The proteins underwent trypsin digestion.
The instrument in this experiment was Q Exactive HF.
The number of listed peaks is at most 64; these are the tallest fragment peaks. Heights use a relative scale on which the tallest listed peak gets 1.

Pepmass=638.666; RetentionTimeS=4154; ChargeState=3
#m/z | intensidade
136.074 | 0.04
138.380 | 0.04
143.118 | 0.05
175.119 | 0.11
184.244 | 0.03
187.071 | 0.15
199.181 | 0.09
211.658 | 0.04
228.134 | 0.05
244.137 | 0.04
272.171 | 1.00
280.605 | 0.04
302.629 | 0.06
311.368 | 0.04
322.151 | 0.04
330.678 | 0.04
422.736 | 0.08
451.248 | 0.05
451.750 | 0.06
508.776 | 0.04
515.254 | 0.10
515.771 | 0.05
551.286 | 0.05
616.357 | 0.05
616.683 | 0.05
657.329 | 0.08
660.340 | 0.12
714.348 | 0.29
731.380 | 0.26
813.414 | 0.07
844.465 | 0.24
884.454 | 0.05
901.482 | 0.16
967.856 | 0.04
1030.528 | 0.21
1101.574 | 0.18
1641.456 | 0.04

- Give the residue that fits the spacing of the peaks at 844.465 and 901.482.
  The gap comes to 57.017. The residue that fits is glycine (G), residue mass 57.021.

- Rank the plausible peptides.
  (ac)-AAHPLQALGEAVGAAGADPR - confident

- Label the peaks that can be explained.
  {"175.119": "y1", "187.071": "int. GE", "228.134": "int. AVG", "272.171": "y2", "322.151": "b3", "330.678": "b6^2", "422.736": "b8^2", "451.248": "b9^2", "451.750": "b9^2+i", "515.254": "y5", "515.771": "b10^2", "551.286": "b11^2", "657.329": "y7", "660.340": "b6", "714.348": "y8", "731.380": "b7", "813.414": "y9", "844.465": "b8", "884.454": "y10", "901.482": "b9", "1030.528": "b10", "1101.574": "b11"}

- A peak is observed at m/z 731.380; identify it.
  m/z 731.380 is due to b7, that is, the first 7 residues (AAHPLQA), charge 1+.

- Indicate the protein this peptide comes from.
  Catalase core domain-containing protein (ASPBRDRAFT_208500, A0A1L9UDN4), residues 2 to 21.